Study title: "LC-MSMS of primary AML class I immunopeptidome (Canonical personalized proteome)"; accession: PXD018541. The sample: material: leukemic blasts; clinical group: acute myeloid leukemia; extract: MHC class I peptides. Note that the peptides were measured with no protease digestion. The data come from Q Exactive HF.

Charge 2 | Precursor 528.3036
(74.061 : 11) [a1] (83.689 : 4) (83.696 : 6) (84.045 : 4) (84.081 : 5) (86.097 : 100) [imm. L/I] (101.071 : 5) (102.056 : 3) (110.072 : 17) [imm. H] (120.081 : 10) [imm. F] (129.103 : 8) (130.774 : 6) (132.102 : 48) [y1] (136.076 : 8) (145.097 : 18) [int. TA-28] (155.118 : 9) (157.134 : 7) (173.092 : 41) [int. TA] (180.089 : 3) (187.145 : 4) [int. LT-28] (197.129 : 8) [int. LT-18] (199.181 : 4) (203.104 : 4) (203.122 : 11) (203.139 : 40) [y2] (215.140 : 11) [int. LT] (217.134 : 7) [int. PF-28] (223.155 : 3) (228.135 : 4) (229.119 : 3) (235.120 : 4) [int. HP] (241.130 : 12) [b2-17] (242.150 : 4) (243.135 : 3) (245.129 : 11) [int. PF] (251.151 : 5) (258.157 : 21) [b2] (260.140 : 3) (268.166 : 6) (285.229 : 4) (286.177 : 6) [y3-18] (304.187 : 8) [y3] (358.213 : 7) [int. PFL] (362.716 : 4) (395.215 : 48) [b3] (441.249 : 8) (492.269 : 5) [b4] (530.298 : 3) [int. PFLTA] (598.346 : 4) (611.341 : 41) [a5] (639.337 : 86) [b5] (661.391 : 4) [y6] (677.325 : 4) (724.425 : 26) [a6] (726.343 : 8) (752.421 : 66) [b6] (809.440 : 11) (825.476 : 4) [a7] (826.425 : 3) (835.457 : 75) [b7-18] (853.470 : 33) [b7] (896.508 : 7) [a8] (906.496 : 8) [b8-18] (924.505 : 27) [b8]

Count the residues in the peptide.
The peptide has 9 residues.

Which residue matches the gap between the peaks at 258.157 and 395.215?
Here the gap is 137.058, a match for histidine (H) with its residue mass of 137.059.

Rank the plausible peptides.
#1 TRHPFLTAL: 99%

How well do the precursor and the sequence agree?
The theoretical m/z is 528.3035, which gives an error of +0.3 ppm.

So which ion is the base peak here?
The ion observed at m/z 86.097 is imm. L/I. It represents the immonium ion of leucine or isoleucine.

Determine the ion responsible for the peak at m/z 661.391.
Identity of m/z 661.391: y6 - the last 6 residues (PFLTAL), charge 1+.